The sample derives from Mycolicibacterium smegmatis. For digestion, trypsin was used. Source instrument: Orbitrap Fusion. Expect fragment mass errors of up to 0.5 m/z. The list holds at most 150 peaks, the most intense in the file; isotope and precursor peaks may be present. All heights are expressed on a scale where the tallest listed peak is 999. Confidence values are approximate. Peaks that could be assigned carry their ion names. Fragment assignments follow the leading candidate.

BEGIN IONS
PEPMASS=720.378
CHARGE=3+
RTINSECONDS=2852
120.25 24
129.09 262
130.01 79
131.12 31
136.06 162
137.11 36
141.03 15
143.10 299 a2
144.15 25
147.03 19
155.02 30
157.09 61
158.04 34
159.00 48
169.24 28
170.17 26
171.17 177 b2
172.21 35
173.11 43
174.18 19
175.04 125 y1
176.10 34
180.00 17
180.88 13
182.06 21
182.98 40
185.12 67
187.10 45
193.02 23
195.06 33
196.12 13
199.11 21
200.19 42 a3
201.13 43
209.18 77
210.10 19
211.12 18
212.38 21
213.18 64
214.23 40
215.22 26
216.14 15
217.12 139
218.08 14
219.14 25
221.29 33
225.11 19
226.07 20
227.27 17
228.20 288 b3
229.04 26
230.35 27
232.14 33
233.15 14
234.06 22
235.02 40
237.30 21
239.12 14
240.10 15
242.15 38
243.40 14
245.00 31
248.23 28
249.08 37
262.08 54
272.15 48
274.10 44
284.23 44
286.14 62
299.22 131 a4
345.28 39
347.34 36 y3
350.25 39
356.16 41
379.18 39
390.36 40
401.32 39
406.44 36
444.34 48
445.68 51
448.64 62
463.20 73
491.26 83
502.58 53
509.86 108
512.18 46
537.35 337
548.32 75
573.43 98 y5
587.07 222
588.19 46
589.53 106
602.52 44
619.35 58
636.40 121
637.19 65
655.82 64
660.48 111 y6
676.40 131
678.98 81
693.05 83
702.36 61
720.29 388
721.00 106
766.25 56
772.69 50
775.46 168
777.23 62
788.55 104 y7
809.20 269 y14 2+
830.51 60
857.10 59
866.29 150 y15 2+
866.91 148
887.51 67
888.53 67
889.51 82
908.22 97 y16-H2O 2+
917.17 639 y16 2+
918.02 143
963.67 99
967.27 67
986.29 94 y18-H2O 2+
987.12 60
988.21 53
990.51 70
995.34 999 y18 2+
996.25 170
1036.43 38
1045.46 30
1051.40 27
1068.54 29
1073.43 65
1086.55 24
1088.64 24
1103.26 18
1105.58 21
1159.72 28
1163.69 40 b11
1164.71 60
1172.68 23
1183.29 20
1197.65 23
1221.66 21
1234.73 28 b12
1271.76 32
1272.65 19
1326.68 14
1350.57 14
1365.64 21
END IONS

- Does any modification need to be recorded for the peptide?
  No, none.

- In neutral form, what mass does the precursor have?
  2158.112 Da, i.e. (m/z − 1.00728) × 3.

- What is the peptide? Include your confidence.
  AVGVTDTTFRDAHQSLLATR - confident, 99%